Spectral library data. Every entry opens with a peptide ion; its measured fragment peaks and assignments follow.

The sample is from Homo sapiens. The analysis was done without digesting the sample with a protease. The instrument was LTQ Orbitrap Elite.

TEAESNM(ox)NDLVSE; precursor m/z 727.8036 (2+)
moz=235.093 int=242 ann=y2,
moz=293.098 int=94,
moz=330.214 int=225,
moz=334.162 int=50 ann=y3,
moz=376.220 int=82,
moz=413.167 int=53 ann=b4-H2O,
moz=431.178 int=106 ann=b4,
moz=518.210 int=52 ann=b5,
moz=561.225 int=58,
moz=562.022 int=47,
moz=582.224 int=52,
moz=597.231 int=47,
moz=600.756 int=44,
moz=610.759 int=186,
moz=611.340 int=52,
moz=624.840 int=81,
moz=625.812 int=81,
moz=645.270 int=57,
moz=646.341 int=55,
moz=652.196 int=65,
moz=654.275 int=186,
moz=666.242 int=144,
moz=666.305 int=47,
moz=676.314 int=57 ann=y6,
moz=677.188 int=46,
moz=682.206 int=143,
moz=683.331 int=50,
moz=687.990 int=56,
moz=691.528 int=52,
moz=693.017 int=55,
moz=693.369 int=54,
moz=693.705 int=50,
moz=694.217 int=73,
moz=694.748 int=101,
moz=694.837 int=78,
moz=698.202 int=343,
moz=699.392 int=72,
moz=700.570 int=45,
moz=703.662 int=55,
moz=704.855 int=85,
moz=705.106 int=57,
moz=706.264 int=46,
moz=706.302 int=52,
moz=706.611 int=65,
moz=707.381 int=165,
moz=708.354 int=56,
moz=708.708 int=44,
moz=709.360 int=116,
moz=709.607 int=118,
moz=710.287 int=63,
moz=711.165 int=71,
moz=711.358 int=46,
moz=712.042 int=46,
moz=712.302 int=56,
moz=714.045 int=53,
moz=714.108 int=59,
moz=714.713 int=75,
moz=714.757 int=45,
moz=715.365 int=47,
moz=717.299 int=47,
moz=755.052 int=45,
moz=774.572 int=50,
moz=778.403 int=51,
moz=779.287 int=45 ann=b7,
moz=783.624 int=46,
moz=784.459 int=52,
moz=787.266 int=93,
moz=787.467 int=74,
moz=787.667 int=301,
moz=787.869 int=300,
moz=788.068 int=66,
moz=789.392 int=51,
moz=793.727 int=48,
moz=796.380 int=45,
moz=801.573 int=44,
moz=816.411 int=62,
moz=817.432 int=66,
moz=820.621 int=67,
moz=822.234 int=54,
moz=827.407 int=46,
moz=831.417 int=80,
moz=833.332 int=47,
moz=836.150 int=47,
moz=844.926 int=48,
moz=849.629 int=70,
moz=858.661 int=61,
moz=870.284 int=55,
moz=879.788 int=91,
moz=937.393 int=94 ann=y8,
moz=960.023 int=48,
moz=1008.360 int=62 ann=b9,
moz=1024.427 int=105 ann=y9,
moz=1026.027 int=46,
moz=1121.446 int=170 ann=b10,
moz=1153.467 int=44 ann=y10,
moz=1162.439 int=182,
moz=1202.502 int=89 ann=b11-H2O,
moz=1203.485 int=116 ann=b11-NH3,
moz=1220.512 int=999 ann=b11,
moz=1307.546 int=80 ann=b12
Match confidence: confident, 99%